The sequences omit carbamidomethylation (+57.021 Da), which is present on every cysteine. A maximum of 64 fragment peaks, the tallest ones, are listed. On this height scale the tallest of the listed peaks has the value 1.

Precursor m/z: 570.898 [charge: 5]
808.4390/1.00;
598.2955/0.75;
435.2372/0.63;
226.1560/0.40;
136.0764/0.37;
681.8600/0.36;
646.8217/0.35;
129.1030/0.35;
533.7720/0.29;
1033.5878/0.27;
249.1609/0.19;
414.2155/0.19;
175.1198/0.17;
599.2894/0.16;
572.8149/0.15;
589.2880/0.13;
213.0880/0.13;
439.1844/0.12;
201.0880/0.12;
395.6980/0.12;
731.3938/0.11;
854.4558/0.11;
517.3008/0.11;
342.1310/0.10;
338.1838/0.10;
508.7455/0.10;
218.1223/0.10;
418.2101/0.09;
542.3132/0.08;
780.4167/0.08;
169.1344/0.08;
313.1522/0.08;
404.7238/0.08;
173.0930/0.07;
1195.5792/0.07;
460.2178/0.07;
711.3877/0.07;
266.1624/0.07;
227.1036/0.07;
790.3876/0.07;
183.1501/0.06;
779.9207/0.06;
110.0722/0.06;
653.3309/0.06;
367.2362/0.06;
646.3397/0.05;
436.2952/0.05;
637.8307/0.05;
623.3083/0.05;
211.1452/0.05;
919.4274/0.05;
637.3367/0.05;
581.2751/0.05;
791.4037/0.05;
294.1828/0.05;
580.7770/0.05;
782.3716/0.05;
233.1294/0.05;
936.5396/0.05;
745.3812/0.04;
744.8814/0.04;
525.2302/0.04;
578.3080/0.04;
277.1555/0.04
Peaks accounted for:
y1 175.1198
y2 338.1838
y3 435.2372
y3²⁺ 218.1223
y4 598.2955
y5 711.3877
y6 808.4390
y6²⁺ 404.7238
y7 936.5396
y8 1033.5878
y8²⁺ 517.3008
y10²⁺ 646.3397
y11²⁺ 681.8600
y12²⁺ 731.3938
y13²⁺ 779.9207
b2 277.1555
b3 414.2155
b4 542.3132
b7 854.4558
b9²⁺ 533.7720
b10 1195.5792
b11²⁺ 646.8217
b13²⁺ 744.8814
y3-NH3 418.2101
y4-NH3 581.2751
y10-H2O²⁺ 637.3367
y10-NH3²⁺ 637.8307
b10-H2O²⁺ 589.2880
a2 249.1609
internal AE-CO 173.0930
internal PL-CO 183.1501
internal AE 201.0880
internal PL 211.1452
internal PD 213.0880
internal KP 226.1560
internal EP 227.1036
internal HK 266.1624
internal PPV 294.1828
internal PTN 313.1522
internal PDE 342.1310
internal PKPL 436.2952
internal PDEP 439.1844
internal PTNPD 525.2302
internal PPVAEQ(deam) 623.3083
H immonium 110.0722
Y immonium 136.0764
b13²⁺ isotope 745.3812
y13²⁺ isotope 780.4167
Leading candidate: YIHKPTNPDEPPVAEQ(deam)PKPLYPYR, 99%
Modified residues: deamidation on Q16
Molecular formula: C133H196N32O38
Calculated monoisotopic mass: 2849.4388 Da
Intensity explained: 84%
Observed mass: 2849.454 Da
Residues the ladder does not order: Y1-I2, P5-N7, P8-D9, E15-Q16

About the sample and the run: The sample analysed here came from Homo sapiens. The sample was digested using trypsin. Fragmentation technique: HCD.